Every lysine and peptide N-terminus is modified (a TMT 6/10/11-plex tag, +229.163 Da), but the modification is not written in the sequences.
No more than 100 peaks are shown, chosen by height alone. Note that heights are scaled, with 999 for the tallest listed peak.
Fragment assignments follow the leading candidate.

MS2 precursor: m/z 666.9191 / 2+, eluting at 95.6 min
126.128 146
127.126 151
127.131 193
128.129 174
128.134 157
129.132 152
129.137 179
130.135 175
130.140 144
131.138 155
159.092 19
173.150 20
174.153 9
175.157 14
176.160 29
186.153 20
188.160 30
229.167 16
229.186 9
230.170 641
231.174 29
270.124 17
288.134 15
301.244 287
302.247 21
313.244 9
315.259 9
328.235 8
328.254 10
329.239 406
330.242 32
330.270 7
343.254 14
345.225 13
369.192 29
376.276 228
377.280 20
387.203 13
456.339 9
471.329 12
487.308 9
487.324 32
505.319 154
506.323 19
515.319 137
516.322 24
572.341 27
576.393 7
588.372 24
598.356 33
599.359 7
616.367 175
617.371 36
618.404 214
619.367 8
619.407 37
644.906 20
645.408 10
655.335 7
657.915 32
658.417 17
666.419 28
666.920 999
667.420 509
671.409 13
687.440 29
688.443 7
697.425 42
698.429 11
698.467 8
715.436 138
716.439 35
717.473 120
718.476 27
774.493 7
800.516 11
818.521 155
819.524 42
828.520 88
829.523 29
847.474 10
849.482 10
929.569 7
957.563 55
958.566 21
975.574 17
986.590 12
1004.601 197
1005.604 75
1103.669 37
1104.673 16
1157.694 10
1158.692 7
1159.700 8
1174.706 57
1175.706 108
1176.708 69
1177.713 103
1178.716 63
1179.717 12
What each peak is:
y1 376.28
y2 505.32
y3 618.40
y4 717.47
y5 818.52
y6 1004.60
b1 329.24
b2 515.32
b3 616.37
b4 715.44
b5 828.52
b6 957.56
y2-H2O 487.31
y5-H2O 800.52
y6-H2O 986.59
b3-H2O 598.36
b4-H2O 697.43
a1 301.24
a2 487.32
a3 588.37
a4 687.44
a6 929.57
parent-H2O++ 657.92
parent++ 666.92
int WT-H2O 270.12
int WT 288.13
int WTV-H2O 369.19
int WTV 387.20
W immonium 159.09
cleaved tag 230.17
reporter 126.13
reporter 127.13
reporter 127.13
reporter 128.13
reporter 128.13
reporter 129.13
reporter 129.14
reporter 130.14
reporter 130.14
reporter 131.14
cleaved tag 13C 231.17
a1 13C 302.25
b1 13C 330.24
y1 13C 377.28
y2 13C 506.32
b2 13C 516.32
b3-H2O 13C 599.36
b3 13C 617.37
y3 13C 619.41
parent-H2O++ 13C 658.42
parent++ 13C 667.42
a4 13C 688.44
b4-H2O 13C 698.43
b4 13C 716.44
y4 13C 718.48
y5 13C 819.52
b5 13C 829.52
b6 13C 958.57
y6 13C 1005.60
Best candidate: VWTVLEK (0.99)
PTMs: only the fixed ones | Elemental formula: C58[13C]8H107N11[15N]2O15 | Theoretical neutral mass: 1331.8219 Da | Precursor mass error: +1.3 ppm | Cleavages seen: 6 of 6 | Order not fixed by the main ion series: none

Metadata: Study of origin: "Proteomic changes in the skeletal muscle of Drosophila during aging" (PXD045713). This sample is of Drosophila melanogaster origin. The sample: run type: fraction series; strain: w1118; material: thorax (skeletal muscle), male; mixed conditions: age 1 week and 8 weeks; fraction: 12. Proteins were digested with trypsin. Instrument used: Orbitrap Fusion. Fragmentation used: HCD.